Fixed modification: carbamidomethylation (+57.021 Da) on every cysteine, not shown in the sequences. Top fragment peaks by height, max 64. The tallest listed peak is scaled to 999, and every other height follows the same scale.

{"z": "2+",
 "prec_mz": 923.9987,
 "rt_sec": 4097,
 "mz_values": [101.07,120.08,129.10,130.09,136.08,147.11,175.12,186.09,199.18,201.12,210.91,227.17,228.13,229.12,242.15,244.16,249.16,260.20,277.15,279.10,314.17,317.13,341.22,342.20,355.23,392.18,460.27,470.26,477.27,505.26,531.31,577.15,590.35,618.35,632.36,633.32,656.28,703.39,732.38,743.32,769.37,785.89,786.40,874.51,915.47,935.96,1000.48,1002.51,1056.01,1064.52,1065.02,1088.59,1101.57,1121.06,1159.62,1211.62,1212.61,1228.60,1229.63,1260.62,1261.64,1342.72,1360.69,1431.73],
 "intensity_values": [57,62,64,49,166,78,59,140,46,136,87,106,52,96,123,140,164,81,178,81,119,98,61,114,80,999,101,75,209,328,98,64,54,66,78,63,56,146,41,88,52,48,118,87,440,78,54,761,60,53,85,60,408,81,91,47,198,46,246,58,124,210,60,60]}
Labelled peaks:
ion	m/z
b3	392.18
y10	1002.51
y9	915.47
y11	1101.57
b4	505.26
y12	1229.63
y13	1342.72
a4	477.27
y12-NH3	1212.61
b2	277.15
Imm-Y	136.08
a2	249.16
y7	703.39
internal DI-CO	201.12
internal LQ	242.15
internal AEI	314.17
internal DIL	342.20
internal IL	227.17
y4	460.27
y5	531.31
internal DI	229.12
internal YD	279.10
y2	260.20
internal ILQ	355.23
y6	632.36
y1	147.11
internal DILQ	470.26
b5	618.35
y1-H2O	129.10
internal LQV	341.22
Imm-Q	101.07
a5	590.35
internal QV	228.13
y1-NH3	130.09
y12-H2O	1211.62
internal IL-CO	199.18
Sequences that fit:
  LYDILQVSPDATAAEIK (0.90)
Modifications: none | Chemical formula: C83H135N19O28 | Calculated monoisotopic mass: 1845.9724 Da | Precursor error: +5.7 ppm | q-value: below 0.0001 | Observed mass: 1845.983 Da | Order taken from the database: L1-Y2, P9-D10, A14-E15

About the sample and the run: Sample from Actinia fragacea. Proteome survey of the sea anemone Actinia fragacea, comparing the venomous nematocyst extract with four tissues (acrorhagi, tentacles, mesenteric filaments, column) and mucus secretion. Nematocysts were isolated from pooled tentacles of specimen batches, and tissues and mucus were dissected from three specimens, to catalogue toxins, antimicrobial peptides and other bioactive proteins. Sample conditions: material: nematocysts; extract: SDT buffer protein extract, trypsin digest. Proteolysis was carried out with trypsin. Spectrometer: Q Exactive HF.